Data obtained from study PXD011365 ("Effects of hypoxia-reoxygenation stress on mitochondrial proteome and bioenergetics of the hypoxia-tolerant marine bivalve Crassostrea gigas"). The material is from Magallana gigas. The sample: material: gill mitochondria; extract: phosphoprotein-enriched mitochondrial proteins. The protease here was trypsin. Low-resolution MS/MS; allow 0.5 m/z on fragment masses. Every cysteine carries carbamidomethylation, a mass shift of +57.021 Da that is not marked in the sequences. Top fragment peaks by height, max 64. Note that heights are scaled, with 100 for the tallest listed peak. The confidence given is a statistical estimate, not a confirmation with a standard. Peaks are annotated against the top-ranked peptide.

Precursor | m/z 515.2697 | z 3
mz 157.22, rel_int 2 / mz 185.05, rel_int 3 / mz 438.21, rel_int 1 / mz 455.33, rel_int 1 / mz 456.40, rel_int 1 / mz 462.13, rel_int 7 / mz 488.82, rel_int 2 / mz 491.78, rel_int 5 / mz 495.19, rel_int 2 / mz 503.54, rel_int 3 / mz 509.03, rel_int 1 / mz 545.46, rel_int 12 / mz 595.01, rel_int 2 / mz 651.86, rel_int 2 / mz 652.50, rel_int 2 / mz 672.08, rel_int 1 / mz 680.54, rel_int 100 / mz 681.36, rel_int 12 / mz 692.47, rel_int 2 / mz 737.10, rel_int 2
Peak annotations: 545.46: y9^2+; 595.01: y10^2+; 680.54: y12^2+; 737.10: y13^2+; 491.78: y13^3+; 185.05: b2; 157.22: a2
Best hit: ALGNVLEEEAKENK - fairly confident
Theoretical neutral mass: 1542.7890 Da; Precursor mass error: -1.1 ppm; Matched intensity: 78%; Backbone bonds with an ion: 4 of 13; Order not shown by the fragments: G3-N4, L6-K14